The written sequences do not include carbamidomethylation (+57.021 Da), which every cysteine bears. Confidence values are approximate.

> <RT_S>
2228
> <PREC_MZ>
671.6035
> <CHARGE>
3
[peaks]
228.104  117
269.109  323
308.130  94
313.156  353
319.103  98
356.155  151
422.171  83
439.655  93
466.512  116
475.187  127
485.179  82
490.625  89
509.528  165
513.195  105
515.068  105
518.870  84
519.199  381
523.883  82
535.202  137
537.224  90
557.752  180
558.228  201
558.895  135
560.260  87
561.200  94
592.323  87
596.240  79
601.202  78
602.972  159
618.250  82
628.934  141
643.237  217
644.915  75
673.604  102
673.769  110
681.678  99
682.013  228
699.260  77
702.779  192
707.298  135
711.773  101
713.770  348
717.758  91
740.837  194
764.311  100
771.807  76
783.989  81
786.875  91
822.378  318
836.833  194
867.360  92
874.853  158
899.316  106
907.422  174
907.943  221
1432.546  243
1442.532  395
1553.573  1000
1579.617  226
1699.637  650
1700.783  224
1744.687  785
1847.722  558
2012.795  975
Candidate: MHSEDSPDHHDHQFFF
Probability correct: 50%
Fragment matches: {"b2": 269.109, "y2": 313.156, "b4": 485.179, "y8 2+": 557.752, "HQFF internal": 560.260, "y11 2+": 707.298, "b8": 899.316, "b13": 1553.573, "y14": 1744.687, "b15": 1847.722, "precursor": 2012.795}

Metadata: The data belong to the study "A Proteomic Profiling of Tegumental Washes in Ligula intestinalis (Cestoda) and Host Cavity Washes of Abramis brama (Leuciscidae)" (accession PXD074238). Sample conditions: extract: PBS wash with protease inhibitors. The digesting enzyme was trypsin. Analysis was carried out on timsTOF Pro.